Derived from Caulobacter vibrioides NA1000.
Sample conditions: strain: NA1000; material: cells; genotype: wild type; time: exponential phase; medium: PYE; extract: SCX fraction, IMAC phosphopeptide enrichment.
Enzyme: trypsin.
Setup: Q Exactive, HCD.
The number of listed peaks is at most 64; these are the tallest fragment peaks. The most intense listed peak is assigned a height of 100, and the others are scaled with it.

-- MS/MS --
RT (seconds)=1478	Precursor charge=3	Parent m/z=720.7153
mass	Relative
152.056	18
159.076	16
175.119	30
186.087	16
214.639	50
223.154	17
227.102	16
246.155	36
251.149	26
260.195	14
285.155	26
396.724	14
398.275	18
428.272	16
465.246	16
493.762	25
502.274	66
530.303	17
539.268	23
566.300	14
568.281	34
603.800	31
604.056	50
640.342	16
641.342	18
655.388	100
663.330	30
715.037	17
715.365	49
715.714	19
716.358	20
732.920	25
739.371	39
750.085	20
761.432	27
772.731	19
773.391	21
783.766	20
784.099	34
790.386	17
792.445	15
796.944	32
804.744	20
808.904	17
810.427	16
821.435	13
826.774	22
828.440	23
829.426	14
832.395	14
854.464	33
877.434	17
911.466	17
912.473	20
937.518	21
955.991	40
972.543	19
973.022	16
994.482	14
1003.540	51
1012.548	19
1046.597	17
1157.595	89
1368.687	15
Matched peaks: 175.119 y1, 655.388 y6, 792.445 y7, 396.724 y7²⁺, 1003.540 y9, 502.274 y9²⁺, 568.281 b6, 828.440 b8, 465.246 b9²⁺, 1157.595 b11, 1368.687 b13, 493.762 y9-NH3²⁺, 810.427 b8-H2O, 911.466 b9-H2O, 955.991 b18-H2O²⁺, 715.037 precursor-NH3³⁺
Top candidate: RGAPADFLTLDPNHPNLVGR [90%]
Molecular formula: C95H150N30O28; Calculated mass: 2159.1236 Da; Precursor mass error: +0.2 ppm; Share of listed intensity explained: 34%; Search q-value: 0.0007; Precursor neutral mass: 2159.124 Da